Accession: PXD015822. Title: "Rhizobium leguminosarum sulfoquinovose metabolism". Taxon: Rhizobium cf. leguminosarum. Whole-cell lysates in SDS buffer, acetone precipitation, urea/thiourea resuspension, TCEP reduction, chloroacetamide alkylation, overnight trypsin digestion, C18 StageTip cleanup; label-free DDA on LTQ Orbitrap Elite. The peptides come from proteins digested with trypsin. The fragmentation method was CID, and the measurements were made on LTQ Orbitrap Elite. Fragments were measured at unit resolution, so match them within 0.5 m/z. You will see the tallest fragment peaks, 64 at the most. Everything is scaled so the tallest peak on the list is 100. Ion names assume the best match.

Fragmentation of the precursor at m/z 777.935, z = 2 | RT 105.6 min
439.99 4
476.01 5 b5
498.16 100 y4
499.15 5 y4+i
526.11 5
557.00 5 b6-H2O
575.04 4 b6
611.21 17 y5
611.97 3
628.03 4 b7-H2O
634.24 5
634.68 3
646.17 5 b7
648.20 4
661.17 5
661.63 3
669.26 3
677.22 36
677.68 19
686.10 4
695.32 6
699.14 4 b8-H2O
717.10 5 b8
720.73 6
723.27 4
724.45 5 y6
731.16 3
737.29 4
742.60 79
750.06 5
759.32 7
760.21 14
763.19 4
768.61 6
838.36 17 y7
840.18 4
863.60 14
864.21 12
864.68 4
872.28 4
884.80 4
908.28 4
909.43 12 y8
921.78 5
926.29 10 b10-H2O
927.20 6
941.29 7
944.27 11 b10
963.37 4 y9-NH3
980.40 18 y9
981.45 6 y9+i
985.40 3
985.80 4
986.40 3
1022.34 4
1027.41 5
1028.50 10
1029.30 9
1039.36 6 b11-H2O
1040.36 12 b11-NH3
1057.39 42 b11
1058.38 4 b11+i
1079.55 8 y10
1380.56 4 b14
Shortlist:
1. DGMATVAANLIPLLR | tentative
2. EGMSAVAANLIPLLR | tentative
Measured neutral mass: 1553.855 Da